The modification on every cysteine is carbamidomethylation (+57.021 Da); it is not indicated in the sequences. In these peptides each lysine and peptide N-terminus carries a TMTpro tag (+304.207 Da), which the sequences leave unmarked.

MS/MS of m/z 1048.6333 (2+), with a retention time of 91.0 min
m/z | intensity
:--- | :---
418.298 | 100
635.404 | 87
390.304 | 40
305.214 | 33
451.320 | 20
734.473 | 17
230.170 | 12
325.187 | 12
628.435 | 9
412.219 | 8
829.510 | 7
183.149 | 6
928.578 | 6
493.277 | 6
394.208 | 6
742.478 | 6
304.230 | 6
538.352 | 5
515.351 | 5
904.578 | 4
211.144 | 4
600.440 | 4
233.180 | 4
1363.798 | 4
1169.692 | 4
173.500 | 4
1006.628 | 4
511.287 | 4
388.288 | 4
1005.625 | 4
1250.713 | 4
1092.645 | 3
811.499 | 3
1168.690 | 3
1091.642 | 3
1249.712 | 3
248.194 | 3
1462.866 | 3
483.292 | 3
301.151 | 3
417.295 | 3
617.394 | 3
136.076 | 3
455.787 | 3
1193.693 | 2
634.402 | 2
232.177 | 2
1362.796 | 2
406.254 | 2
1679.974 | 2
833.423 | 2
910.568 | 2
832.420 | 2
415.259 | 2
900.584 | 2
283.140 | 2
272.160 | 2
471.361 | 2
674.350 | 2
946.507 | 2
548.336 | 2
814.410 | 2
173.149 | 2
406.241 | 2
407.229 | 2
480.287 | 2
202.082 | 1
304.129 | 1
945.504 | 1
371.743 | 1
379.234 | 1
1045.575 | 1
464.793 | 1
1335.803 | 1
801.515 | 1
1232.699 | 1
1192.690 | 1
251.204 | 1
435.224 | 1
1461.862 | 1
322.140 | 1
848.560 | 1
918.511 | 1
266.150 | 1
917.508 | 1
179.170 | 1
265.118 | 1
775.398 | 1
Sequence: LPINSVYTGIVPSK
Probability correct: 0.99
Chemical formula: C85[13C]14H164N18[15N]4O26; Monoisotopic mass: 2095.2538 Da; Precursor error: -0.8 ppm; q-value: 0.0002; From protein: Mitochondrial antiviral-signaling protein (Mavs, Q66HG9); Species: Rattus norvegicus; Neutral mass: 2095.252 Da
Peaks accounted for: 451.320 y1, 538.352 y2, 635.404 y3, 734.473 y4, 904.578 y6, 1005.625 y7, 1168.690 y8, 418.298 b1, 515.351 b2, 628.435 b3, 742.478 b4, 829.510 b5, 928.578 b6, 1091.642 b7, 1192.690 b8, 1249.712 b9, 1362.796 b10, 1461.862 b11, 617.394 y3-H2O, 811.499 b5-H2O, 910.568 b6-H2O, 390.304 a1, 600.440 a3, 801.515 a5, 900.584 a6, 183.149 int PI-CO, 202.082 int NS, 211.144 int PI, 265.118 int YT, 272.160 int TGI, 283.140 int NSV-H2O, 301.151 int NSV, 304.129 int YTG-H2O, 322.140 int YTG, 325.187 int PIN, 412.219 int PINS, 435.224 int YTGI, 511.287 int PINSV, 674.350 int PINSVY, 136.076 Y immonium, 305.214 intact tag, 1006.628 y7+i, 1092.645 b7+i, 1169.692 y8+i, 1250.713 b9+i

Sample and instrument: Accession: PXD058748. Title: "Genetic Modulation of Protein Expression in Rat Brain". Sampled organism(s): Rattus norvegicus. Sample conditions: material: whole brain. Proteolysis was carried out with trypsin. Measured on Orbitrap Fusion (HCD).